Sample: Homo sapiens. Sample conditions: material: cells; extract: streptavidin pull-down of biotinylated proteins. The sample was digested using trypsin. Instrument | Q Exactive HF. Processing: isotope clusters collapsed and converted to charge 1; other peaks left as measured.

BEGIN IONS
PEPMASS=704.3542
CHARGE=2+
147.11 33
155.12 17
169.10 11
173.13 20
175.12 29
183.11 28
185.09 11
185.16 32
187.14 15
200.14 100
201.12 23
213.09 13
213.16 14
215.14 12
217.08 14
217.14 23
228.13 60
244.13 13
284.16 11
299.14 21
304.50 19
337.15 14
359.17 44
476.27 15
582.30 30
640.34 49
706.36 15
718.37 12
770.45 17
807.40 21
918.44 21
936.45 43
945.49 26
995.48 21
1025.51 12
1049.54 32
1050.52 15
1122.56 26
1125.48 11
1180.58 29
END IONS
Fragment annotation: 147.11 = y1 | 187.14 = int. TI-28 | 200.14 = a2 | 215.14 = int. TI | 217.08 = int. DT | 228.13 = b2 | 359.17 = b3 | 476.27 = y4 | 706.36 = y6 | 807.40 = y7 | 918.44 = y8-18 | 936.45 = y8 | 1049.54 = y9 | 1180.58 = y10
Sequence: NLMIETTEDTIK (prob. 99%)
Molecular formula: C59H102N14O23S
Theoretical neutral mass: 1406.6963 Da
Share of listed intensity explained: 47%
Cleavages seen: 7 of 11
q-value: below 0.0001
Protein's organism: Homo sapiens
Order taken from the database: N1-L2, T7-E8, D9-I11